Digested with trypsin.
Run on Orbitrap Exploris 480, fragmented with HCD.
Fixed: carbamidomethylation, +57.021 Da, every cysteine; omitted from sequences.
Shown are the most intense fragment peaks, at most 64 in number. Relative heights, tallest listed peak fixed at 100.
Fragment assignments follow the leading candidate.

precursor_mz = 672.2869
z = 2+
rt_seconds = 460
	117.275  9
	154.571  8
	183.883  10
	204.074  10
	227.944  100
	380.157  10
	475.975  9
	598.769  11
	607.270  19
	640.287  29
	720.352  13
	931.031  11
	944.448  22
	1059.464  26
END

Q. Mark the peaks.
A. y10^2+ = 598.769 | y5 = 607.270 | p-CH4SO^2+ = 640.287 | y6 = 720.352 | y8 = 944.448 | y9 = 1059.464

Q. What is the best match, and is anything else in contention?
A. M[Oxidation]HDSHLSSEER (confidence 99%)

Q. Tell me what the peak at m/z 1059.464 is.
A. What appears at m/z 1059.464 is y9, namely the last 9 residues (DSHLSSEER), charge 1+.